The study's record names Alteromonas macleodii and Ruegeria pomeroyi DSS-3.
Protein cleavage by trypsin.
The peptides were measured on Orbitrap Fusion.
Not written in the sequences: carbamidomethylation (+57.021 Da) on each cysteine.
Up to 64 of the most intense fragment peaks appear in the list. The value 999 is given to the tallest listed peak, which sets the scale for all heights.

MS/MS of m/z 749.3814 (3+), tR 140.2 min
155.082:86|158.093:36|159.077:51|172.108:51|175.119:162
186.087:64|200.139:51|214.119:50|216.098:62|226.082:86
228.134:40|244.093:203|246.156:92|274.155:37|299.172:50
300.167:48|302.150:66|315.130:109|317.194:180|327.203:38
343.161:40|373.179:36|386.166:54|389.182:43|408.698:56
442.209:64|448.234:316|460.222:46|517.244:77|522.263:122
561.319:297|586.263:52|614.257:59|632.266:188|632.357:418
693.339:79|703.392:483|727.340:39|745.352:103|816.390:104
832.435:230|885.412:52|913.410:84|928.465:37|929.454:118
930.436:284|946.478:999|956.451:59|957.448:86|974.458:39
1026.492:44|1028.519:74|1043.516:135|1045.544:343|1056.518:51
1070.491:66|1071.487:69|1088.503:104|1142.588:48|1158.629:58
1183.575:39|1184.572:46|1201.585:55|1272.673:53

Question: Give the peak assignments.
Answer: y1 = 175.119, y2 = 246.156, y3 = 317.194, y4 = 448.234, y5 = 561.319, y6 = 632.357, y7 = 703.392, y8 = 832.435, y9 = 946.478, y10 = 1045.544, y11 = 1158.629, y12 = 1272.673, b2 = 159.077, b5 = 460.222, b11 = 974.458, b12 = 1088.503, b13 = 1201.585, y1-NH3 = 158.093, y3-NH3 = 300.167, y9-H2O = 928.465, y9-NH3 = 929.454, y10-NH3 = 1028.519, b5-H2O = 442.209, b7-H2O = 586.263, b10-H2O = 885.412, b11-H2O = 956.451, b12-H2O = 1070.491, b13-H2O = 1183.575, a3 = 228.134, internal PG = 155.082, internal AN = 186.087, internal VN = 214.119, internal SGA = 216.098, internal NE-H2O = 226.082, internal NE = 244.093, internal LAN = 299.172, internal PGF = 302.150, internal NEA = 315.130, internal NLV = 327.203, internal VNE = 343.161, internal NEAA = 386.166, internal PGFS = 389.182, internal PGFSGA = 517.244, b12-H2O M+1 = 1071.487, b13-H2O M+1 = 1184.572

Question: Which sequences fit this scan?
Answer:
1) GTPGFSGADLANLVNEAALMAAR 0.99

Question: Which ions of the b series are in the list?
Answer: b2, b5, b11, b12 and b13.

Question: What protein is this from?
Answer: ATP-dependent zinc metalloprotease FtsH (ftsH, Q5LNU8, Ruegeria pomeroyi), residues 356 to 378.

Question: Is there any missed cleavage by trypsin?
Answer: The peptide contains none.

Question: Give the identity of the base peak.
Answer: Ion y9 is the peak at m/z 946.478: the last 9 residues (NEAALMAAR), charge 1+.